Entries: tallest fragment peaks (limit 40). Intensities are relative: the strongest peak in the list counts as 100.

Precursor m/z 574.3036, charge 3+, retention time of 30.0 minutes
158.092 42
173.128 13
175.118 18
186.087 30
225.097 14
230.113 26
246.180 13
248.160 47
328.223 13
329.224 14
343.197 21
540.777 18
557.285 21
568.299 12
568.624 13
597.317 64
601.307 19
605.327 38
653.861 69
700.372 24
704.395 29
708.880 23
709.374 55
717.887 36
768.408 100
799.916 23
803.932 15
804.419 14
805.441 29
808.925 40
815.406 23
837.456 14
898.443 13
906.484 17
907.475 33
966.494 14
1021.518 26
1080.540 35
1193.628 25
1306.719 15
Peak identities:
158.092: a2
175.118: y1
186.087: b2
230.113: internal-TQ
343.197: internal-TQI
540.777: y7(2+)
568.299: parent-18(3+)
568.624: parent-17(3+)
597.317: y8(2+)
653.861: y9(2+)
708.880: y10-18(2+)
709.374: y4
717.887: y10(2+)
768.408: y11(2+)
803.932: y12(2+)
837.456: y5
966.494: y6
1080.540: y7
1193.628: y8
1306.719: y9
First choice: NATQILNEKEYK(+114.04)R
Confidence: strong, 90%
Lower-ranked matches: NATQILNEK(+114.04)EYKR - very weak, 10%
Same sequence; the site is what is uncertain.
Elemental formula: C73H121N23O25
Precursor error: -0.8 ppm
Bond coverage: 10 of 12
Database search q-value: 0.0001
Neutral mass: 1719.889 Da
Residues whose order the peaks leave open: E10-K12

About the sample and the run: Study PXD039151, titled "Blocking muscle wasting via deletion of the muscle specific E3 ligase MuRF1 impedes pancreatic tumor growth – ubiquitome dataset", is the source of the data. Taxon: Mus musculus. Conditions of this sample: material: tibialis anterior muscle (pooled); extract: diGly (K-ε-GG) ubiquitin remnant peptide enrichment. Protease used: trypsin. Mass spectrometer: Orbitrap Fusion Lumos. Fragmentation method: HCD.